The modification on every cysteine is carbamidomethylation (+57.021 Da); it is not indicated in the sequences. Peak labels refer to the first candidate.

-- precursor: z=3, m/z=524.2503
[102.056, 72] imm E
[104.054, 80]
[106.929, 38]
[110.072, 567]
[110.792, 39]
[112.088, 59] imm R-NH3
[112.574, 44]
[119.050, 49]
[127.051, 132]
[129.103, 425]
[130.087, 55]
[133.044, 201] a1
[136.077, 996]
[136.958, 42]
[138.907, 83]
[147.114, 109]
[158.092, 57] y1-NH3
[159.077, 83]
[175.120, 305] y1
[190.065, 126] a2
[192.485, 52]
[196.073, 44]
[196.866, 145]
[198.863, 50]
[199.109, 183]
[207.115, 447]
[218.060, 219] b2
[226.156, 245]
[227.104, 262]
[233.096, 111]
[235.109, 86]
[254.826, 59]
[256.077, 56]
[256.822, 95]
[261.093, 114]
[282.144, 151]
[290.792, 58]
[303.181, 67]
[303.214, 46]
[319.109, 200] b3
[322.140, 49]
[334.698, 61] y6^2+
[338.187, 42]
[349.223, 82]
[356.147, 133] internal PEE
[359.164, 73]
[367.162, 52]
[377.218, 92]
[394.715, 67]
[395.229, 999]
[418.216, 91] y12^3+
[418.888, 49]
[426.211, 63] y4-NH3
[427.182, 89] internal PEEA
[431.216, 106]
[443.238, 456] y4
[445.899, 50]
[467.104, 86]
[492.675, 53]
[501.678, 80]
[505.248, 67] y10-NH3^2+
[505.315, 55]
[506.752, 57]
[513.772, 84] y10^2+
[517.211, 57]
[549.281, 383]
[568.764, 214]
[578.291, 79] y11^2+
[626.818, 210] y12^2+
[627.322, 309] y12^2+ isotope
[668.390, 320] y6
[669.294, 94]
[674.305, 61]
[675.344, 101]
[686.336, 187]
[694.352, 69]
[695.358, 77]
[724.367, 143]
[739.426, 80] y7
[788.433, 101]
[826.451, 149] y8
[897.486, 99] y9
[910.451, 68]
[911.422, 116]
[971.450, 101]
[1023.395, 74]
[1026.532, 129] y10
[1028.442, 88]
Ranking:
- CGTPEEASAPKPGNR [near certain, 99%]
Modifications: only the fixed ones; Formula: C63H103N21O24S; Precursor error: +5.4 ppm; Cleavages seen: 10 of 14; Source protein: Chitin synthase 3 (CHS3, P30573); Location: 780-794; Taxon: Candida albicans; Stretches of unproven order: C1-G2, P10-K11, P12-N14

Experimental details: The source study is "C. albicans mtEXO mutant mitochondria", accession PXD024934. organism=Candida albicans. Experimental condition: material: isolated mitochondria; extract: FASP trypsin digest. Digestion was done with trypsin. MS instrument: LTQ Orbitrap Elite | fragmentation: HCD.